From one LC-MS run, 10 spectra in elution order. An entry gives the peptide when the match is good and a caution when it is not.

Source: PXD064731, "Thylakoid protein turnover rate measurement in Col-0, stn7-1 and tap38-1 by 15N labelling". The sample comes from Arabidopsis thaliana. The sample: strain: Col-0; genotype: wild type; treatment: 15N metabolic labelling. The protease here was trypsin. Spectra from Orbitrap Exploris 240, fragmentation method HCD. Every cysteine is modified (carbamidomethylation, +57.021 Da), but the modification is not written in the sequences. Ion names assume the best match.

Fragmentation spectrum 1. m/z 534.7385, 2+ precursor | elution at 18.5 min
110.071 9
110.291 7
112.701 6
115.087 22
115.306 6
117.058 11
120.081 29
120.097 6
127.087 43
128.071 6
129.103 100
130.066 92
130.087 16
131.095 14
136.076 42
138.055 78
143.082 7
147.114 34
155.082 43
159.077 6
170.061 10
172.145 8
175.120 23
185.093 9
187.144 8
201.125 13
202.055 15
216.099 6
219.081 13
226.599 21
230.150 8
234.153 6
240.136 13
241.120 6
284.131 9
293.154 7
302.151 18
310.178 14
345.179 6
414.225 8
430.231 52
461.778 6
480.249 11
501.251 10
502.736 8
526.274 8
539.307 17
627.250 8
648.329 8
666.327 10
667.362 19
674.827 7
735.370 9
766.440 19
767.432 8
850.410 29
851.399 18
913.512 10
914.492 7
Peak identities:
mz,ion
120.081,imm. F
129.103,y(1)-18
130.087,y(1)-17
147.114,y(1)
155.082,b(2)-64
219.081,b(2)
430.231,y(4)
502.736,prec-64^2
735.370,y(7)
Best candidate: AM(ox)DSFAPGEK [fairly confident]

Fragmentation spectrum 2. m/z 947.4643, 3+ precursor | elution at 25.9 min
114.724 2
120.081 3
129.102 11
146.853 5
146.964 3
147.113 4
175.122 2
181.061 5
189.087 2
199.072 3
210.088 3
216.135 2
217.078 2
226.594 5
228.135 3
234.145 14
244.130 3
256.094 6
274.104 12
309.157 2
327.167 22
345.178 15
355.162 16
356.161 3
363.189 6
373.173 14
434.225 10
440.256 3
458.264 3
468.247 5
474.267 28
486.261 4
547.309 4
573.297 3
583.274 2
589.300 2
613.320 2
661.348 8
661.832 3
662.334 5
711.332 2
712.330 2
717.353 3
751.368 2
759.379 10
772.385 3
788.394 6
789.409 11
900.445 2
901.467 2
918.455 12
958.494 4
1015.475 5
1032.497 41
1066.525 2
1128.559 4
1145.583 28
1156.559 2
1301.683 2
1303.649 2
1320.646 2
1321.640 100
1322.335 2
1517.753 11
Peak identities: -
Best candidate: unidentified

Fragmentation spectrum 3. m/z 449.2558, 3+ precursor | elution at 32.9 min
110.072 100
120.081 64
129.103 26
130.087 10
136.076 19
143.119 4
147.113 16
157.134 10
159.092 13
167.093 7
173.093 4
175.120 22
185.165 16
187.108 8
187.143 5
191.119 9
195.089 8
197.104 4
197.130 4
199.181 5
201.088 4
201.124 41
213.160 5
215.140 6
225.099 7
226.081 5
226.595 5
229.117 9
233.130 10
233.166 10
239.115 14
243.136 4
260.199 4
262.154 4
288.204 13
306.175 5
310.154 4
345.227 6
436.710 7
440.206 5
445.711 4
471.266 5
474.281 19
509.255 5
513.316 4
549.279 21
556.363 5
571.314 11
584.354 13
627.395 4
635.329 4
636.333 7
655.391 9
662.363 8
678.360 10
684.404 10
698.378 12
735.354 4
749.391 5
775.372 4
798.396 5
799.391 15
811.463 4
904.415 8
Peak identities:
mz,ion
159.092,imm. W
173.093,a(2)
175.120,y(1)
201.088,b(2)
262.154,y(2)
549.279,y(4)
571.314,b(5)
662.363,y(5)
684.404,b(6)
Best candidate: AEKEIIITWSR [leaning]
Probable second peptide in the scan: THAISHDAGYHQLISHWLR, 5+, precursor 449.23. Ions: b(2) 239.115, y(2) 288.204, b(3) 310.154, y(3) 474.281, y(5) 698.378, y(6) 811.463

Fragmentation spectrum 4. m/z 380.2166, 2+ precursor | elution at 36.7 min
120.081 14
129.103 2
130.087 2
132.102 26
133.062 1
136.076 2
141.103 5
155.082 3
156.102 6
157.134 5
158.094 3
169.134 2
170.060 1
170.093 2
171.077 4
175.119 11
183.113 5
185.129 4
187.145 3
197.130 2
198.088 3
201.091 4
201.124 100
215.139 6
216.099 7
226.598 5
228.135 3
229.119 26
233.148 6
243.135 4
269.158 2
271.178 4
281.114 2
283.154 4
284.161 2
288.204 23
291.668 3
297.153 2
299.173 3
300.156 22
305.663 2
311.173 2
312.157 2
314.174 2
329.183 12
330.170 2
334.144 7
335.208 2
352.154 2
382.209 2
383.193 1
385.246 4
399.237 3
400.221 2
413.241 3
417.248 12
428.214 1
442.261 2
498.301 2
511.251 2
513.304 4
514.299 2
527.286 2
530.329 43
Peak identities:
mz,ion
132.102,y(1)
157.134,AL-28 internal
185.129,AL internal
198.088,NT-18 internal
201.124,a(2)
215.139,y(2)-18
216.099,NT internal
228.135,LN internal
229.119,b(2)
233.148,y(2)
299.173,ALN internal
300.156,b(3)
314.174,EAL internal
329.183,y(3)-18
330.170,y(3)-17
385.246,a(4)
400.221,ALNT internal
413.241,b(4)
428.214,EALN internal
513.304,y(5)-18
527.286,b(5)
Best candidate: VEALNTI [tentative]

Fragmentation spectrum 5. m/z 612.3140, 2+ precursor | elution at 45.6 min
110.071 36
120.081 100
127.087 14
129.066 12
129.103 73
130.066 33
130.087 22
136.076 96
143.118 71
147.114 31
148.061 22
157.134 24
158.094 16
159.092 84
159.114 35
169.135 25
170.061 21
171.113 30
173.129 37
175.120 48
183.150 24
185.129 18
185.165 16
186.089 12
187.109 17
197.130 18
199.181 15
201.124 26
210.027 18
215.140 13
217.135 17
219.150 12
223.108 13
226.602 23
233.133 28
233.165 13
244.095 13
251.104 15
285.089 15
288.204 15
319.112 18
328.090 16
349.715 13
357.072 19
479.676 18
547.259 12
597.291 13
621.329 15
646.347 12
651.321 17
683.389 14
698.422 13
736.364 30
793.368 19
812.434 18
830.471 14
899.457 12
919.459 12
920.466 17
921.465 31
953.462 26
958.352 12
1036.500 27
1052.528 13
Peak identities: -
Best candidate: no confident match

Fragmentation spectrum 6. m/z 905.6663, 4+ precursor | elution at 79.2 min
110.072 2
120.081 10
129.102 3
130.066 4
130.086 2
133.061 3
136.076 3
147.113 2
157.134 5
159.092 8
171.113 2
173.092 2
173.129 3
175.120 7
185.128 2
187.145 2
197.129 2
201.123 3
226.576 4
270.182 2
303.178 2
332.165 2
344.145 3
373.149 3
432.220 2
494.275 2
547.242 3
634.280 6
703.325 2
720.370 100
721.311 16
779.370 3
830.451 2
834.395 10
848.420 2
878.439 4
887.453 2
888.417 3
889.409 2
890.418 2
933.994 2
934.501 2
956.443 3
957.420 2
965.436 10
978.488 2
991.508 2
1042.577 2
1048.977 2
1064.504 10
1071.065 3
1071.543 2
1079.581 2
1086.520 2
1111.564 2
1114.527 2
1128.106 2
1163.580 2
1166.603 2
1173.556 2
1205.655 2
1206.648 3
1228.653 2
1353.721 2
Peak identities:
mz,ion
120.081,imm. F
157.134,a(2)
159.092,imm. W
175.120,y(1)
185.128,b(2)
303.178,y(2)
332.165,b(3)
373.149,WEG internal
432.220,y(3)
547.242,y(4)
634.280,y(5)
721.311,y(6)
834.395,y(7)
890.418,b(15)^2
965.436,y(8)
1048.977,b(17)^2
1064.504,y(9)
1163.580,y(10)
Best candidate: AIM(ox)SNEEFDNLKEELMWEGSSVVMLSSDEQR [fairly confident]

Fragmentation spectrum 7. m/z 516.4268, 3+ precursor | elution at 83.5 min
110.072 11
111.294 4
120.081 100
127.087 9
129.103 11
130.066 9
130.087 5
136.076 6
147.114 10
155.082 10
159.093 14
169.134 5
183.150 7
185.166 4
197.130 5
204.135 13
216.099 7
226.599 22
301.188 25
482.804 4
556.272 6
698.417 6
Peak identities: -
Best candidate: no peptide assigned

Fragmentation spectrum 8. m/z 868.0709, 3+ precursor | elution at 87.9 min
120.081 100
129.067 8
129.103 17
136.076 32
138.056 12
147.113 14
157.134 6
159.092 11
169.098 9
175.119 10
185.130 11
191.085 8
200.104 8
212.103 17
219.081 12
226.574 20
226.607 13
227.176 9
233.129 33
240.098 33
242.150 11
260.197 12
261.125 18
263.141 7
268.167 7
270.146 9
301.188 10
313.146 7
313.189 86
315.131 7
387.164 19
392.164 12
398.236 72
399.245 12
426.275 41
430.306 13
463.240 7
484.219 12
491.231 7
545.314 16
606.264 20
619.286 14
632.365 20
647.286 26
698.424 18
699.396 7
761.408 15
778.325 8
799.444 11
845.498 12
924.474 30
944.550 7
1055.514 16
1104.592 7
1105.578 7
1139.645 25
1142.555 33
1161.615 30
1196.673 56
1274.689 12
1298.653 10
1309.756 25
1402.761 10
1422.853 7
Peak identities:
mz,ion
120.081,imm. F
129.103,y(1)-18
136.076,imm. Y
147.113,y(1)
212.103,a(2)
240.098,b(2)
260.197,y(2)
387.164,b(3)
392.164,PYM internal
430.306,y(4)
484.219,b(4)
606.264,PYMVD internal
619.286,a(5)
632.365,y(6)
647.286,b(5)
761.408,y(7)
778.325,b(6)
924.474,y(8)
1055.514,y(9)
1142.555,y(10)
1298.653,y(12)
Best candidate: (pyro)-QQFPYMVDPNTGVSMYESDGIIK [confident]

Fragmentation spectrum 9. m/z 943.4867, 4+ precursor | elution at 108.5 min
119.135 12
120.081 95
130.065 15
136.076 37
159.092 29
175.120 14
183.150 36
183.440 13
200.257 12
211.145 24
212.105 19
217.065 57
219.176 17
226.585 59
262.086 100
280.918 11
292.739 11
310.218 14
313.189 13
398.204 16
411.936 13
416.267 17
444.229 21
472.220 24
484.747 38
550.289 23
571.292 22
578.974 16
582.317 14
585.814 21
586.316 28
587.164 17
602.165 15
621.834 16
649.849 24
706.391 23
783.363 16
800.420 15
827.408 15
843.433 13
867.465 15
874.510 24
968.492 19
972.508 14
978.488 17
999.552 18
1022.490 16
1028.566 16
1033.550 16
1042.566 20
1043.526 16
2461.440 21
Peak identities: -
Best candidate: unassigned

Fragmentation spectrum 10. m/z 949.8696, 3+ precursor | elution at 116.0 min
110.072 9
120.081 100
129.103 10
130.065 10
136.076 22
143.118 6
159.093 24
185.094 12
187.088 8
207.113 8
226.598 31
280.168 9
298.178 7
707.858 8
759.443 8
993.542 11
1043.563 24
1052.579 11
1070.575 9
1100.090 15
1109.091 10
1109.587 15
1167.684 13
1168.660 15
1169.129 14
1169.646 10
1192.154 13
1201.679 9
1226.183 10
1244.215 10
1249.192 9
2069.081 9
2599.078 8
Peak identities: -
Best candidate: no reliable match